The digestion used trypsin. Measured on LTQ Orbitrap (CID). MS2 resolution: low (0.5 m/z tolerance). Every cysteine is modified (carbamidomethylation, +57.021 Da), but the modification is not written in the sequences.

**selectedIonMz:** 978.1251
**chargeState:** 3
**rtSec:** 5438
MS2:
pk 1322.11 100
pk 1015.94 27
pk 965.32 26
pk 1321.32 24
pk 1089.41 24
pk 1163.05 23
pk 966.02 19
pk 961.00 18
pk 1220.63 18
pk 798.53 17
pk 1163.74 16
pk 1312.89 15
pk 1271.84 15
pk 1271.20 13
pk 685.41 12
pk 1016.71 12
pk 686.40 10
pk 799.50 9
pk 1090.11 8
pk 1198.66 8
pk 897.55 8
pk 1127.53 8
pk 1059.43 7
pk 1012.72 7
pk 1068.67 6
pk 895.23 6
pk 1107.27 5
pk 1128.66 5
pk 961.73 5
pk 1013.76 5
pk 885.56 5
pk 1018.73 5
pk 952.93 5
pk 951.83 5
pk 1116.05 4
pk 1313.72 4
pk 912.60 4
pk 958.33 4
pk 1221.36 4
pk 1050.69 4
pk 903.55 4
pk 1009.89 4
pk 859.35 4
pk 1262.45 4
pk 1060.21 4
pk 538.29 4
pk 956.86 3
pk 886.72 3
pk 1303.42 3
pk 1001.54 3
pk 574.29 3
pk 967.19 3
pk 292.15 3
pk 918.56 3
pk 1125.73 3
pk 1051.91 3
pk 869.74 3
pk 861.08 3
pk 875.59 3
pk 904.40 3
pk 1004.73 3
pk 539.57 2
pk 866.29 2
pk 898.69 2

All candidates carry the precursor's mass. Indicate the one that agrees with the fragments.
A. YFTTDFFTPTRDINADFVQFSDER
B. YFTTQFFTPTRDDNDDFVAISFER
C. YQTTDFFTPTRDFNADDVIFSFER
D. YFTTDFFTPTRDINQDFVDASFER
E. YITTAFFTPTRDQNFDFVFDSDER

Answer: C (YQTTDFFTPTRDFNADDVIFSFER). A count of matched b and y ions gives 1 for A, 3 for B, 18 for C, 2 for D and 1 for E.

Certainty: confident
Peak identities:
- 538.29: y4
- 685.41: y5 +F
- 798.53: y6 +I
- 897.55: y7 +V
- 1012.72: y8 +D
- 1127.53: y9 +D
- 1198.66: y10 +A
- 965.32: y16(2+)
- 1015.94: y17(2+) +T
- 1089.41: y18(2+) +F
- 1321.32: y22(2+)
- 292.15: b2 +YQ
- 961.00: b16(2+)
- 1018.73: b17(2+) +D
- 1312.89: y11 or y22-NH3(2+)
- 799.50: y6 13C
- 898.69: y7 13C
- 1013.76: y8 13C
- 1128.66: y9 13C